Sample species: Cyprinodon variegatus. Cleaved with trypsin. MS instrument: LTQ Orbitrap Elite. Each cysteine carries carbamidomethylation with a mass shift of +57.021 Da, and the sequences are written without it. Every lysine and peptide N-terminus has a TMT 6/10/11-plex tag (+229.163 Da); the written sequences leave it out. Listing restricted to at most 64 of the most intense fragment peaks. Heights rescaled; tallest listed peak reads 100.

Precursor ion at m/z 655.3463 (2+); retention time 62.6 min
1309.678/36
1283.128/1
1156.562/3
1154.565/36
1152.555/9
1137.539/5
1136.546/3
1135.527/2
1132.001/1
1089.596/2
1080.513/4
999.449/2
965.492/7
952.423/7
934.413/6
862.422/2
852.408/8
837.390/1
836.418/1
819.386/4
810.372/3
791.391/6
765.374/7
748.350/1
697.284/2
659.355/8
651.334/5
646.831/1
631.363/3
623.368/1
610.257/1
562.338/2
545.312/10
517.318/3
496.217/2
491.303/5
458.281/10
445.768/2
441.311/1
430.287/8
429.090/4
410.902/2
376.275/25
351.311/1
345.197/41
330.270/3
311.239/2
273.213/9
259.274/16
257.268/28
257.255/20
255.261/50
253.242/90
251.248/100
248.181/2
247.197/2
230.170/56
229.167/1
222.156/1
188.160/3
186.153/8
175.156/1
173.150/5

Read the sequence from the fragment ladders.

Since the precursor at m/z 655.3463 has charge 2+, its neutral mass is 1308.678 Da.

The y series goes from the C-terminus, and its starting value is water plus a proton (19.018):
y1 376.275: +357.257 = K(+229.16)
y2 491.303: +115.028 = D
y3 651.334: +160.031 = C(+57.02)
y4 765.374: +114.040 = N
y5 852.408: +87.034 = S
y6 965.492: +113.084 = L/I
Last y ion to MH+: 344.19 = D with the terminal +229.16

b ladder, read from the N-terminal end, beginning with a proton (1.007):
b1 345.197: +344.190 = D with the terminal +229.16
b2 458.281: +113.084 = L/I
b3 545.312: +87.031 = S
b4 659.355: +114.043 = N
b5 819.386: +160.031 = C(+57.02)
b6 934.413: +115.027 = D
MH+ - H2O - last b ion: 357.26 = K(+229.16)

For the matched peptide, DLSNCDK, the calculated mass is 1308.675 Da. Telling L from I takes more than these masses.

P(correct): 0.99
Fragment assignments: 230.170 [cleaved tag], 345.197 [b1], 376.275 [y1], 430.287 [a2], 458.281 [b2], 491.303 [y2], 517.318 [a3], 545.312 [b3], 631.363 [a4], 646.831 [precursor-NH3²⁺], 651.334 [y3], 659.355 [b4], 748.350 [y4-NH3], 765.374 [y4], 791.391 [a5], 819.386 [b5], 852.408 [y5], 934.413 [b6], 965.492 [y6], 1309.678 [precursor]